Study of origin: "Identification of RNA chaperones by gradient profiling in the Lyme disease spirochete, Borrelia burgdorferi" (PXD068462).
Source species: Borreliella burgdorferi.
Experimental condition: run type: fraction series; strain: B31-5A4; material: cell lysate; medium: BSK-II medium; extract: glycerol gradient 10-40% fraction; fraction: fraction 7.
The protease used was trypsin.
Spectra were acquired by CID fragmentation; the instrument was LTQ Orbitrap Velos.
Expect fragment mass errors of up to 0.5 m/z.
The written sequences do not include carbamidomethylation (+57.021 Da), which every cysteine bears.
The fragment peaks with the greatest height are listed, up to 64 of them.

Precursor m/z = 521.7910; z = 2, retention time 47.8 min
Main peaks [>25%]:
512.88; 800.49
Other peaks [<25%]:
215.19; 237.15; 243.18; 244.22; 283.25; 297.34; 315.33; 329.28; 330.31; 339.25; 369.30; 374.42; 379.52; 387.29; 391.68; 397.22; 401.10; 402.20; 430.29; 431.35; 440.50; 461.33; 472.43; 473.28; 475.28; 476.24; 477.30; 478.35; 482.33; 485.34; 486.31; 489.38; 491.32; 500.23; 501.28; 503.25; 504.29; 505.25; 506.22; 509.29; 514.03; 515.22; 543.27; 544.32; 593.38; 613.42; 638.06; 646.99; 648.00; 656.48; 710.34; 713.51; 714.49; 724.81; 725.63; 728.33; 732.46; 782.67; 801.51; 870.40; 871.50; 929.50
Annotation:
- 315.33: y3 +PAK
- 430.29: y4 +D
- 543.27: y5 +I
- 656.48: y6 +I
- 713.51: y7 +G
- 800.49: y8 +S
- 401.10: y8 2+
- 929.50: y9 +E
- 243.18: b2 +IE
- 330.31: b3 +S
- 500.23: b5 +GI
- 613.42: b6 +I
- 728.33: b7 +D
- 482.33: b5-H2O
- 710.34: b7-H2O
- 215.19: a2
- 512.88: p-H2O 2+
- 431.35: y4 13C
- 501.28: b5 13C
- 544.32: y5 13C
- 714.49: y7 13C
- 801.51: y8 13C
Peptide matches:
#1 IESGIIDPAK, 0.99
Modifications: none | Monoisotopic mass: 1041.5706 Da | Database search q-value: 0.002 | Source protein: Chaperonin GroEL (groEL, P0C923) | Protein positions: 489-498 | Organism: Borreliella burgdorferi | Neutral mass: 1041.567 Da | Order not fixed by the main ion series: P8-K10